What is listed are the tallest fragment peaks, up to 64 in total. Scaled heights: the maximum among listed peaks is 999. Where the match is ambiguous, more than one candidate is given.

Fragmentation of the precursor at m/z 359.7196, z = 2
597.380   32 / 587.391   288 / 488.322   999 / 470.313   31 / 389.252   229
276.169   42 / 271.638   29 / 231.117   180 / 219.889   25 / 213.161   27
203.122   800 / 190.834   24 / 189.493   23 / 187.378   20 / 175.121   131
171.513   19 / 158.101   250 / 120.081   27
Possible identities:
* MVVLTR (0.99)
Modifications: none
Molecular formula: C31H59N9O8S
Calculated monoisotopic mass: 717.4207 Da
Bonds covered: 5 of 5
Protein: Anion exchange protein 2 (SLC4A2, P04920)
Protein positions: 1201-1206
Organism: Homo sapiens
Measured neutral mass: 717.425 Da
Annotation: 175.12 [y1], 203.12 [a2], 213.16 [internal VL], 231.12 [b2], 276.17 [y2], 389.25 [y3], 470.31 [y4-H2O], 488.32 [y4], 587.39 [y5]

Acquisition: The sample under study is from Homo sapiens. The proteins were cleaved with trypsin. Fragmentation mode: HCD.